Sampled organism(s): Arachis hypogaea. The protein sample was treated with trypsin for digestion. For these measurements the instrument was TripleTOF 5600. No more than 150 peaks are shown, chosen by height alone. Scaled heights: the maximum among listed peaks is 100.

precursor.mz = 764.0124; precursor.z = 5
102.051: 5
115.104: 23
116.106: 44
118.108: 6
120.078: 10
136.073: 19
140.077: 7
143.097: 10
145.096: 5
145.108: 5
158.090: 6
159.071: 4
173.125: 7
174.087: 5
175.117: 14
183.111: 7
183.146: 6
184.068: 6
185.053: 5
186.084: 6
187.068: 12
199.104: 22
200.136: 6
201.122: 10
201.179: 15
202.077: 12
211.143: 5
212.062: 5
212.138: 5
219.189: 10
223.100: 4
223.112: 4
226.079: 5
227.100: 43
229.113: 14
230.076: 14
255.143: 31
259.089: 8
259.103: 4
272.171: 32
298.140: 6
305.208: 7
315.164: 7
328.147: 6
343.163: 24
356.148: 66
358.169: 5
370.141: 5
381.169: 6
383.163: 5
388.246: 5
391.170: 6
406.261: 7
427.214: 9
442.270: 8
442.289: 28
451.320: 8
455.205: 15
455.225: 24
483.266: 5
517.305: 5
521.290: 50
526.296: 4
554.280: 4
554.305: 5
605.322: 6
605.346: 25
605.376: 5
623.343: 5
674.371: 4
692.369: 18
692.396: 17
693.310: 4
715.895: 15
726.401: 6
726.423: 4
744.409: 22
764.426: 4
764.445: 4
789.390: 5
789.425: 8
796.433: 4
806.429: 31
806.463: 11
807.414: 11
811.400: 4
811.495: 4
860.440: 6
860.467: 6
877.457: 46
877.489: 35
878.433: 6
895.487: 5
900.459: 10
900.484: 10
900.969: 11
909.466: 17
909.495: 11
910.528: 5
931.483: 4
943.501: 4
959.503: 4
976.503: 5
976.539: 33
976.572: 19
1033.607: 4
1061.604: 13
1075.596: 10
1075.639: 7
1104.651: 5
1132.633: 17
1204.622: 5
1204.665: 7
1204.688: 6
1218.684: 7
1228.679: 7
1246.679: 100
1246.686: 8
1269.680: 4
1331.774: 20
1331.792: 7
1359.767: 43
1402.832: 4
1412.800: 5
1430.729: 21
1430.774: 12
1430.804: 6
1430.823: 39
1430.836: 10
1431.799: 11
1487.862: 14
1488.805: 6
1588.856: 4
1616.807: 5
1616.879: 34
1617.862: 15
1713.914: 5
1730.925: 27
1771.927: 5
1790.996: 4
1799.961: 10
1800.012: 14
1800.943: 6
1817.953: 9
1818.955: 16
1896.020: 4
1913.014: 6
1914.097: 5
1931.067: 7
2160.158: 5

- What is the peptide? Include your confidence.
  [iTRAQ8plex]-TDSRPSIANLAGENSIIDNLPEEVVANSYGLPR (0.99)

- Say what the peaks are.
  b9 at 1246.68 | internal PEE at 356.15 | b2 at 521.29 | y8 at 877.46 | reporter ion at 116.11 | b10 at 1359.77 | b13 at 1616.88 | y9 at 976.54 | y2 at 272.17 | y7 at 806.43 | y2-NH3 at 255.14 | b14 at 1730.93 | y5 at 605.35 | internal IDN at 343.16 | reporter ion at 115.10 | b12 2+ at 744.41 | y13 at 1430.73 | a10 at 1331.77 | y6 at 692.37 | b15 2+ at 909.47 | b8 at 1132.63 | b15 13C at 1818.96 | b11 2+ at 715.90 | y1 at 175.12 | b7 at 1061.60 | y10 at 1075.60 | b15-H2O at 1799.96 | b15-H2O 2+ at 900.46 | b15 at 1817.95 | y4 at 442.27 | b1 at 406.26 | b9-H2O at 1228.68 | a9 at 1218.68 | b16-H2O at 1913.01 | y1-NH3 at 158.09 | y8-NH3 at 860.44 | b11 at 1430.80 | y16-NH3 2+ at 878.43 | reporter ion at 118.11 | b11-H2O at 1412.80 | y7-NH3 at 789.39 | internal LP at 211.14 | y11 at 1204.62 | b14-NH3 at 1713.91 | y6-H2O at 674.37 | b6-NH3 at 931.48 | y17 2+ at 943.50 | y9-NH3 at 959.50 | a7 at 1033.61

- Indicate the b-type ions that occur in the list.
  b1, b2, b7, b8, b9, b10, b11, b12, b13, b14 and b15.

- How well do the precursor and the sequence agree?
  Theory gives m/z 764.0002; the error is then +16.0 ppm.